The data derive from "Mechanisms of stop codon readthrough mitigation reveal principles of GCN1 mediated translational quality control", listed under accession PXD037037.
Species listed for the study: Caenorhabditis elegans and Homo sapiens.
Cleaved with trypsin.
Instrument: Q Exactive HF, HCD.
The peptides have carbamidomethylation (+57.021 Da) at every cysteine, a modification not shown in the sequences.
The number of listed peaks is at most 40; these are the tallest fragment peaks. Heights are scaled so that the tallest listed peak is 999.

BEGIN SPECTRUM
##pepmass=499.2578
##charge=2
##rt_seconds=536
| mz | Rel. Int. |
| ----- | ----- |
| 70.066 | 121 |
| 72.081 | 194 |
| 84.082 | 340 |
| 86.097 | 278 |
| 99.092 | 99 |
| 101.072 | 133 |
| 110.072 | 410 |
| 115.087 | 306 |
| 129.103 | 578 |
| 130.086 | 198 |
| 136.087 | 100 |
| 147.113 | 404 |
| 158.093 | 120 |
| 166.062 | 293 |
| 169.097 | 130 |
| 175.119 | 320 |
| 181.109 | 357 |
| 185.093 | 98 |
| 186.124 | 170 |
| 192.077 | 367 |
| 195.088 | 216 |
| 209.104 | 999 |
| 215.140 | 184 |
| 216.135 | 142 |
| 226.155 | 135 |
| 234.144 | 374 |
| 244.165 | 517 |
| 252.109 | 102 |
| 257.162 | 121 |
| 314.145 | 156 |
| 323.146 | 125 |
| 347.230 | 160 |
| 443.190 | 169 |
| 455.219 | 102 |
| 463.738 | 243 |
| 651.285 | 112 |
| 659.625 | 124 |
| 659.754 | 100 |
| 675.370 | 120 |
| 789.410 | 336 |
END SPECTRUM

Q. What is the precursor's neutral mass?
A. Computed: 996.501 Da. Method: (m/z − 1.00728) × 2.

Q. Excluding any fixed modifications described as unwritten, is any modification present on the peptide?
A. Negative.

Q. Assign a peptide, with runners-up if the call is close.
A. AHNAQELSK
Match probability: 99%

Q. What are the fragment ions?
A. 84.082 = imm(K-NH3) | 86.097 = imm(L/I) | 101.072 = imm(Q) | 110.072 = imm(H) | 129.103 = y1-H2O | 130.086 = y1-NH3 | 147.113 = y1 | 181.109 = a2 | 209.104 = b2 | 216.135 = y2-H2O | 234.144 = y2 | 252.109 = internal HN | 314.145 = internal NAQ | 323.146 = b3 | 347.230 = y3 | 443.190 = internal NAQE | 463.738 = y8²⁺ | 651.285 = b6 | 675.370 = y6 | 789.410 = y7

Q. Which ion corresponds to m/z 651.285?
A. m/z 651.285 is due to b6, that is, the first 6 residues (AHNAQE), charge 1+.

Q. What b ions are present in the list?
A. b2, b3 and b6.

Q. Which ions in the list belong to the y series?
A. y1, y2, y3, y6, y7 and y8.

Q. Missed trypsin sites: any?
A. It has none.